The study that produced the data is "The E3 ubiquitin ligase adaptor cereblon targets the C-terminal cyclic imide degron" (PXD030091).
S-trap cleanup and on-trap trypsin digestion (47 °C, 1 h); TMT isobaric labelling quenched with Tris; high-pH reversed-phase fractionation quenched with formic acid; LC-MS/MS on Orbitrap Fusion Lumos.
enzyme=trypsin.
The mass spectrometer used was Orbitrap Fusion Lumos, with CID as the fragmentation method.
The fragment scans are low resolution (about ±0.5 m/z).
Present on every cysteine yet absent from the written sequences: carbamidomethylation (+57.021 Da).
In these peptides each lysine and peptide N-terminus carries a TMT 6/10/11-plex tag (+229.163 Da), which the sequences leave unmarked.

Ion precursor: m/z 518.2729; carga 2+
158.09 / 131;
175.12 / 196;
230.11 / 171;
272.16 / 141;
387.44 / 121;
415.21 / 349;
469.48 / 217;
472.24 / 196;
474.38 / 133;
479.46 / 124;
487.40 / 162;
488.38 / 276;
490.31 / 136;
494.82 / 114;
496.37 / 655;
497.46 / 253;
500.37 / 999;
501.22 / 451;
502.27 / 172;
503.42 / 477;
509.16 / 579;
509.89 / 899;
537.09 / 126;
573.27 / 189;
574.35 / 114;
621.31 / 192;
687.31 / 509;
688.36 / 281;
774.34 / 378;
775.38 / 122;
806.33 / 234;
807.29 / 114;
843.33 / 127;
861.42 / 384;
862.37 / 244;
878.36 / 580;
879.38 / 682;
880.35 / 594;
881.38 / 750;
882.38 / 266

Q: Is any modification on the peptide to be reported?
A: No, none.

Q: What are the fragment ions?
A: y1-NH3 at 158.09, y1 at 175.12, b2 at 415.21, a3 at 488.38, p-H2O++ at 509.16, b4 at 573.27, y6 at 621.31, b5 at 687.31, b5 M+1 at 688.36, b6 at 774.34, b6 M+1 at 775.38, b7-H2O at 843.33, b7 at 861.42, b7 M+1 at 862.37

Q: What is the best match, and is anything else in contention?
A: GQTGNSSR
Estimated confidence: 95%
Competing matches: nothing close

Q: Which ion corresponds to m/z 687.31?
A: m/z 687.31 is identified as b5, representing the first 5 residues (GQTGN), charge 1+.

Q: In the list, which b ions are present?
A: b2, b4, b5, b6 and b7.

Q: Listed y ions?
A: y1 and y6.